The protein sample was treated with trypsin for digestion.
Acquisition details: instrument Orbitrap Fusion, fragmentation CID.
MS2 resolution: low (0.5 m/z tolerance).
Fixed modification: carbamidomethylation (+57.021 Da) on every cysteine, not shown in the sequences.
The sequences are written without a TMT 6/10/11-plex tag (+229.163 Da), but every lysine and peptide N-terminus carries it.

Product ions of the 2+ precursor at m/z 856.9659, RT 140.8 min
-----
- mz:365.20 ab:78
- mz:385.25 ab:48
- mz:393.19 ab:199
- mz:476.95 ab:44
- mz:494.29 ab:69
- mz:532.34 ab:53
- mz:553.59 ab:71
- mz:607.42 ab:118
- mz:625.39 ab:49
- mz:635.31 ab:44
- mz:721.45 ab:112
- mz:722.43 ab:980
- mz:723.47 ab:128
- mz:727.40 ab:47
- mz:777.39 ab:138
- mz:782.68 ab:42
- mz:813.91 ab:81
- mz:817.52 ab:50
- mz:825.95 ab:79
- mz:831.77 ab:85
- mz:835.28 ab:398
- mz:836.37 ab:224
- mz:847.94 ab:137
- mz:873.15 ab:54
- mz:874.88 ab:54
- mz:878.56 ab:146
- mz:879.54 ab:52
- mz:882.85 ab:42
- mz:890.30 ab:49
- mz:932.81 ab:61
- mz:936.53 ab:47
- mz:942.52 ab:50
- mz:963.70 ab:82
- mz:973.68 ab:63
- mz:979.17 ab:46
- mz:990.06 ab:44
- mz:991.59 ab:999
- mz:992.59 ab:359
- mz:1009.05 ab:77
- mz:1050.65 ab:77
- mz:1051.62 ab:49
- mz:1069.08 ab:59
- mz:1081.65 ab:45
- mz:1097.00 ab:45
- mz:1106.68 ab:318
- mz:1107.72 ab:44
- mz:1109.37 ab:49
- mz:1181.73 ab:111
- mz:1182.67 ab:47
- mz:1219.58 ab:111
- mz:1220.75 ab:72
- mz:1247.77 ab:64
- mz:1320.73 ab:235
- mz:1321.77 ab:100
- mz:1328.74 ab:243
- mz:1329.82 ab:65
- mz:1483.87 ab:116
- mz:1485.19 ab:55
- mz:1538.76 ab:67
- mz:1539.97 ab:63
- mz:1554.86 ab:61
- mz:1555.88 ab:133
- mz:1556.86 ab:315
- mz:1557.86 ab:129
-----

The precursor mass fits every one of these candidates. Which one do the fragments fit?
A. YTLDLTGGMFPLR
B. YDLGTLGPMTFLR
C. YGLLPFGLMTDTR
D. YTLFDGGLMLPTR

It is A, YTLDLTGGMFPLR. Matches (b and y ions) = 19 for A, 3 for B, 3 for C and 9 for D.

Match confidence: near certain
Identified fragments: 365.20 [a1]; 385.25 [y3]; 393.19 [b1]; 494.29 [b2]; 532.34 [y4]; 607.42 [b3]; 722.43 [b4]; 723.47 [b4 isotope]; 777.39 [y7]; 817.52 [b5-H2O]; 835.28 [b5]; 836.37 [b5 isotope]; 847.94 [precursor-H2O 2+]; 878.56 [y8]; 879.54 [y8 isotope]; 936.53 [b6]; 973.68 [y9-H2O]; 991.59 [y9]; 992.59 [y9 isotope]; 1050.65 [b8]; 1051.62 [b8 isotope]; 1106.68 [y10]; 1107.72 [y10 isotope]; 1181.73 [b9]; 1182.67 [b9 isotope]; 1219.58 [y11]; 1220.75 [y11 isotope]; 1320.73 [y12]; 1321.77 [y12 isotope]; 1328.74 [b10]; 1329.82 [b10 isotope]; 1538.76 [b12]